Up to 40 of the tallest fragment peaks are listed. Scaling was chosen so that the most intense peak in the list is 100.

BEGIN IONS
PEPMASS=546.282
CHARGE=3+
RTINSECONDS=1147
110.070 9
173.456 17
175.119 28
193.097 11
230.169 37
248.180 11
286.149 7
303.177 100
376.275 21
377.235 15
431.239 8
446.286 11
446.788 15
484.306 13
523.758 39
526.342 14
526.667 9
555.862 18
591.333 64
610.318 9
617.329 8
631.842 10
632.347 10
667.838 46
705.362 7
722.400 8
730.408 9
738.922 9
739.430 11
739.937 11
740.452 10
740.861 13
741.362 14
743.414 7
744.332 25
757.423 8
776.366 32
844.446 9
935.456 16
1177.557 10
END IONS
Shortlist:
* [TMT6plex]-FVDNRPFNDQR | 99%
Modified residues: a TMT 6/10/11-plex tag on the N-terminus | Formula: C69[13C]4H110N21[15N]O21 | Explained intensity: 54% | Protein match: Trifunctional UDP-glucose 4,6-dehydratase/UDP-4-keto-6-deoxy-D-glucose 3,5-epimerase/UDP-4-keto-L-rhamnose-reductase RHM1 (RHM1, Q9SYM5) | Protein positions: 279-289 | Protein's organism: Arabidopsis thaliana | Order not fixed by the main ion series: V2-D3, N4-R5, P6-N8
Peak annotations: [(175.119, "y1"), (230.169, "whole tag"), (286.149, "y2-NH3"), (303.177, "y2"), (377.235, "b1"), (431.239, "b5++"), (523.758, "y8++"), (591.333, "b3"), (610.318, "b8++"), (667.838, "b9++"), (776.366, "y6"), (844.446, "b5-NH3")]

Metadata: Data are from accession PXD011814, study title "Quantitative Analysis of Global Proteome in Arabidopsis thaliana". Source species: Arabidopsis thaliana. Protease used: trypsin. Tandem mass spectra were obtained on Q Exactive by means of HCD fragmentation.